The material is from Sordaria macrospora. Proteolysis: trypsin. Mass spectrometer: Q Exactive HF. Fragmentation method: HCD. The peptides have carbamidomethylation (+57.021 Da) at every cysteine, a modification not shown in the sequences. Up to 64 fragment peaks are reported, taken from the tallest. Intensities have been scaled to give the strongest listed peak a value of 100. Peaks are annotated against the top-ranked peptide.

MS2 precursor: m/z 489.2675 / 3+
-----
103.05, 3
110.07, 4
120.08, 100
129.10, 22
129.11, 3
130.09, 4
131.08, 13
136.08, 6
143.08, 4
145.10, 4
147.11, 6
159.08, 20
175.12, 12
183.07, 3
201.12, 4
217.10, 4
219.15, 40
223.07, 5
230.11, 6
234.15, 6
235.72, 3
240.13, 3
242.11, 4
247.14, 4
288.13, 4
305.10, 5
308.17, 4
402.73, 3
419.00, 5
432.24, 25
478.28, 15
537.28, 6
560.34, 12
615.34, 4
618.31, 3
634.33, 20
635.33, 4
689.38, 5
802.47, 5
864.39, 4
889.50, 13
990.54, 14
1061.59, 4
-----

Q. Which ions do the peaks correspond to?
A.
147.11,y1 +K
234.15,y2 +S
432.24,y4 +PT
560.34,y5 +K
689.38,y6 +E
802.47,y7 +L
889.50,y8 +S
990.54,y9 +T
1061.59,y10 +A
247.14,b2 +VF
129.10,y1-H2O
130.09,y1-NH3
219.15,a2
131.08,int SA-CO
143.08,int AA
159.08,int SA
201.12,int SL
230.11,int SAA
120.08,imm(F)

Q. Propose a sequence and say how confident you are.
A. VFSAATSLEKPTSK
Conf.: firm

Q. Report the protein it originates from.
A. Uncharacterized protein (SMACR_02584, A0A8S8ZY91), residues 147 to 160.